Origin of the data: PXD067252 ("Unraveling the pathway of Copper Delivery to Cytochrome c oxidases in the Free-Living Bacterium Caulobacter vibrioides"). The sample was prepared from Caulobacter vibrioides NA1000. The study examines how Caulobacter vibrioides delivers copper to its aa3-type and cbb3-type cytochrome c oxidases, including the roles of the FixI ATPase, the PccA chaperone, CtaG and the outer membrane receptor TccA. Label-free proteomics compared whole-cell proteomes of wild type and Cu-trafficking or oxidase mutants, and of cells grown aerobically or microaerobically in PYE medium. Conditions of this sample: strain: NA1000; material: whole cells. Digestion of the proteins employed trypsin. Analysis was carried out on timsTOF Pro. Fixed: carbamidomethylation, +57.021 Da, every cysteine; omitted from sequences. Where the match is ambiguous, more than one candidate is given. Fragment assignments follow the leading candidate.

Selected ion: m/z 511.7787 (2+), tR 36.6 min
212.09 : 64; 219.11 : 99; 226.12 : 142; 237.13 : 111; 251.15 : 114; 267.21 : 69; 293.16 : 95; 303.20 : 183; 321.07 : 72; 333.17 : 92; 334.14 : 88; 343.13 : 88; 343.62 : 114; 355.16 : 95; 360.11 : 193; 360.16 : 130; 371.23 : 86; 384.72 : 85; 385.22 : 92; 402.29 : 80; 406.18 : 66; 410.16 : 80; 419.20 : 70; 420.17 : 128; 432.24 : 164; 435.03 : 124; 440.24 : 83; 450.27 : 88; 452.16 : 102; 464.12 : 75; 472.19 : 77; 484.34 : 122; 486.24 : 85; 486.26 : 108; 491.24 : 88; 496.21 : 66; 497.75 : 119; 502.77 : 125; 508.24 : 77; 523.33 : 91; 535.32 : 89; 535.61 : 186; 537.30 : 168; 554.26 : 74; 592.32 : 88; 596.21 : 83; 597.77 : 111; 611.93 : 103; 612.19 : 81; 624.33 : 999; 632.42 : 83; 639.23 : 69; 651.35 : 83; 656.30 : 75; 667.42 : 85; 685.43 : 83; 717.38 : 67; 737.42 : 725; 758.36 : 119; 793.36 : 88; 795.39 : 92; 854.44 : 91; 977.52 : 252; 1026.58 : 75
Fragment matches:
* 303.20 = y3+ +GVK
* 450.27 = y4+ +F
* 537.30 = y5+ +S
* 624.33 = y6+ +S
* 737.42 = y7+ +I
* 486.26 = b5+
* 502.77 = prec-H2O++
Putative IDs:
  GDIISSFGVK: 99%
Modified residues: none; Chemical formula: C46H75N11O15; Error: -1.5 ppm; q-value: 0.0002; Protein: Cell division protein DipM (dipM, A0A0H3C9Q9)